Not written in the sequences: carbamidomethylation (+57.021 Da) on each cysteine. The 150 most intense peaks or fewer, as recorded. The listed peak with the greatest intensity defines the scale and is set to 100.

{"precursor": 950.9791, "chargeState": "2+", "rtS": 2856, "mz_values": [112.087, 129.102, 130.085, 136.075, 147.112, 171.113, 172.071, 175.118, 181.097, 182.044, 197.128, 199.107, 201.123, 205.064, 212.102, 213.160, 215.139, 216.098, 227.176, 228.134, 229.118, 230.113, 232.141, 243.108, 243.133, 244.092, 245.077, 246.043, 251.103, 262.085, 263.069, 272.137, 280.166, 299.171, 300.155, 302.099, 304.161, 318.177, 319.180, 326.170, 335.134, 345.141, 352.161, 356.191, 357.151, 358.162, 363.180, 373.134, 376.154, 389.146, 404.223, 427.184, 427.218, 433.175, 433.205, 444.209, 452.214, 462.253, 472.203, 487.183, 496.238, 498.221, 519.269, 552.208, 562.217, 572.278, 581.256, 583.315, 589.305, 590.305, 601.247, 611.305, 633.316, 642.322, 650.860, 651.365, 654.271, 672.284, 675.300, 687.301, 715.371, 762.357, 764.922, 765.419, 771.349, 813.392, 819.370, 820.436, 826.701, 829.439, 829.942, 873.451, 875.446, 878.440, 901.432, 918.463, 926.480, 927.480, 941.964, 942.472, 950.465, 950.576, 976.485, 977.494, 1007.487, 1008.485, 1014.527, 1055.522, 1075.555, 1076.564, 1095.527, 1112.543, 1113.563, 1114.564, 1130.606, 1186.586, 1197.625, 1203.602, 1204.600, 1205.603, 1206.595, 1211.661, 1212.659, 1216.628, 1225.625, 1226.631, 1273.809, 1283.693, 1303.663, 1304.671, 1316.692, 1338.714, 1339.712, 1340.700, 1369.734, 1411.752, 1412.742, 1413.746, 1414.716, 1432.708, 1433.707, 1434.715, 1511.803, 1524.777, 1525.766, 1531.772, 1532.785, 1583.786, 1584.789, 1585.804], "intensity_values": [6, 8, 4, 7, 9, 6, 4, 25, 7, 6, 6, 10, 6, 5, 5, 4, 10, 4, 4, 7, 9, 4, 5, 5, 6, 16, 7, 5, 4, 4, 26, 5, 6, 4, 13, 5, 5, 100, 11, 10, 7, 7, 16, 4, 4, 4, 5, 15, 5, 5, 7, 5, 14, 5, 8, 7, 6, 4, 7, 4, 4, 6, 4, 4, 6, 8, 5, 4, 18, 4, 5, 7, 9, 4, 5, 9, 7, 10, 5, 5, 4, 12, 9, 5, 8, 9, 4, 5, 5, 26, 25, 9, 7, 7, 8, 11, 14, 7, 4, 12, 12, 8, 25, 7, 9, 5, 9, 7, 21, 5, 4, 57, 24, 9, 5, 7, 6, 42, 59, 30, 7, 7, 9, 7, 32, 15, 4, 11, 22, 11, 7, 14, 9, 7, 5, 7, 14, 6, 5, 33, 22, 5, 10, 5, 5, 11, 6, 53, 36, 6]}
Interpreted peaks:
m/z 112.087: Imm-R-NH3
m/z 172.071: b2
m/z 175.118: y1
m/z 232.141: y2
m/z 352.161: b4-H2O
m/z 358.162: internal EVE
m/z 363.180: y3
m/z 427.218: internal PTVE
m/z 452.214: b5-NH3
m/z 462.253: y4
m/z 519.269: y5
m/z 581.256: b6-NH3
m/z 633.316: y6
m/z 762.357: y7
m/z 875.446: y8
m/z 941.964: precursor-H2O++
m/z 942.472: precursor-NH3++
m/z 976.485: y9
m/z 977.494: y9 M+1
m/z 1075.555: y10
m/z 1076.564: y10 M+1
m/z 1186.586: y11-H2O
m/z 1204.600: y11
m/z 1205.603: y11 M+1
m/z 1303.663: y12
m/z 1304.671: y12 M+1
m/z 1414.716: y13-H2O
m/z 1432.708: y13
m/z 1433.707: y13 M+1
m/z 1434.715: y13 M+2
m/z 1531.772: y14
m/z 1532.785: y14 M+1
Candidate sequences: {"GNPTVEVEVTLENGVMGR": "99%"}
Modified residues: none; Calculated mass: 1899.9360 Da; Share of listed intensity explained: 26%; Bond coverage: 15 of 17; Protein's organism: Prevotella intermedia; Observed mass: 1899.944 Da; Order not fixed by the main ion series: G1-N2, P3-T4
Apparently also in the isolation window: DM[+15.9949]LGELLGELNASHTGAR, 2+, precursor 950.47. Ions: b2 263.069, b3 376.154, y4 404.223, b4 433.175, b5 562.217, b6 675.300, y8 813.392, y9 926.480, y10 1055.522, y11 1112.543, y12 1225.625, y13 1338.714, y15 1524.777

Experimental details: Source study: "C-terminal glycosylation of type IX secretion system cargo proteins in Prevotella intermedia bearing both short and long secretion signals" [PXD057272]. The biological source of the sample is Prevotella intermedia ATCC 25611 = DSM 20706. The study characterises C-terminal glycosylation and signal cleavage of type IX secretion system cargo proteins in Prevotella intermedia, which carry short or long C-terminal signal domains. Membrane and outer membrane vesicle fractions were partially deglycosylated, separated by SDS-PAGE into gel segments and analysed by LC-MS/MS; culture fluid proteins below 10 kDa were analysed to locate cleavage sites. Sample conditions: strain: ATCC 25611; medium: brain-heart infusion and tryptic soy broth with hemin, vitamin K and cysteine; time: 24 h growth. The digesting enzyme was trypsin. MS instrument: Orbitrap Fusion Lumos.